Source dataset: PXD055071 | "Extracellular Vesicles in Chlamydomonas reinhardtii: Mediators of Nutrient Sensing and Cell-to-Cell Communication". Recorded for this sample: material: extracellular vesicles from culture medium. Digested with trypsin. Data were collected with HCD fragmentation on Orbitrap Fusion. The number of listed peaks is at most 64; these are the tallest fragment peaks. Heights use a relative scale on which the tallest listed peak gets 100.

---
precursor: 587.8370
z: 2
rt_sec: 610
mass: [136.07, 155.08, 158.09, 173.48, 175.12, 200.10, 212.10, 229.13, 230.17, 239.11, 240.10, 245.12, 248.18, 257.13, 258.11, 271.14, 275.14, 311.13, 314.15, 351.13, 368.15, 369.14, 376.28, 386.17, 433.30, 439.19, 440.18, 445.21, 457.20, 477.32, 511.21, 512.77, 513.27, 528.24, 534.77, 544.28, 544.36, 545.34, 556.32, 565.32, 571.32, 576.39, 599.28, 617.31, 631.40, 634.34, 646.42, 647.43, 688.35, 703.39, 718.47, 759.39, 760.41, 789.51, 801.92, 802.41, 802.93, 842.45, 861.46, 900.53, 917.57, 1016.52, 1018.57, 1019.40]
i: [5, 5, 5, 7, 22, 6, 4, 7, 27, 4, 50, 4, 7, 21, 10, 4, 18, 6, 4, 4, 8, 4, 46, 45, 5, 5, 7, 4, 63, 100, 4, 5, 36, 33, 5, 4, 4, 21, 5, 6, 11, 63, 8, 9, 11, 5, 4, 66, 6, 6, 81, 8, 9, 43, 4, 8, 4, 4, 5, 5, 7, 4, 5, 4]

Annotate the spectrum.
y1 +K[+229.1629] = 376.28, y2 +T = 477.32, y3 +V = 576.39, y4 +A = 647.43, y5 +A = 718.47, y6 +A = 789.51, y7 +Q = 917.57, b2 +[+42.0106]-SQ = 258.11, b3 +Q = 386.17, b4 +A = 457.20, b5 +A = 528.24, b6 +A = 599.28, y7-NH3 = 900.53, b2-H2O = 240.10, b3-H2O = 368.15, b3-NH3 = 369.14, b4-H2O = 439.19, b4-NH3 = 440.18, b5-NH3 = 511.21, int QA = 200.10, int QQ-CO = 229.13, int QQ = 257.13, int QAA = 271.14, intact tag = 230.17

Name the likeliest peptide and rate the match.
[+42.0106]-SQQAAAVTK[+229.1629] (almost certain)

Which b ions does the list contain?
b2, b3, b4, b5 and b6.